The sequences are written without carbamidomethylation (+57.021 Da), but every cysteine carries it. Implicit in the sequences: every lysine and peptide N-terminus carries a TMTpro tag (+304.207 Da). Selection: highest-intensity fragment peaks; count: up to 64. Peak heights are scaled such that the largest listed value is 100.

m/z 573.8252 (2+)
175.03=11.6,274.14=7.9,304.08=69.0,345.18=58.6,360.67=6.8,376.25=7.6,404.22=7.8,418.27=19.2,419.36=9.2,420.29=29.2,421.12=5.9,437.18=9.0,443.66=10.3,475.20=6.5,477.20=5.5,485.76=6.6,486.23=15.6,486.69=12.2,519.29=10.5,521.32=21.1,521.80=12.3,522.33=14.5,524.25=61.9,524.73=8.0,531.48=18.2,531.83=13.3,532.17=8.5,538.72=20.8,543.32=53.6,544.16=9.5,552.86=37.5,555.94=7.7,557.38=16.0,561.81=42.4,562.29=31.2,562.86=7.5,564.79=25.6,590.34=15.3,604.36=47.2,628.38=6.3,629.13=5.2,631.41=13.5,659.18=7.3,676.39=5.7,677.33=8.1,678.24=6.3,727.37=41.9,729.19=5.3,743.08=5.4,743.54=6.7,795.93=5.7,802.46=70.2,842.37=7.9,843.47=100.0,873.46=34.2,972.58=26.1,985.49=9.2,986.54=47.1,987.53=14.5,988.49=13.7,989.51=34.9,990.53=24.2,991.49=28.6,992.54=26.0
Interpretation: DVAPDAVR (confidence 0.99)
Modifications: only the fixed ones
Calculated mass: 1145.6365 Da
Share of listed intensity explained: 29%
Cleavages seen: 6 of 7
Taxon: Streptomyces formicae
Order not fixed by the main ion series: P4-D5
Peak identities:
802.46  b5
345.18  y3
727.37  y7
873.46  b6
562.29  a3
420.29  b1
972.58  b7
564.79  prec-H2O(2+)
557.38  y5
590.34  b3
175.03  y1
519.29  b2
274.14  y2
628.38  y6
421.12  b1 13C

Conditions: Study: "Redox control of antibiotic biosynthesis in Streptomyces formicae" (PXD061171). This sample is of Streptomyces formicae origin. Sample conditions: material: whole-cell biomass; medium: SFM agar; time: 5 days growth. Proteins were digested with trypsin. Which instrument and fragmentation? Orbitrap Eclipse and CID. Fragment tolerance: 0.5 m/z.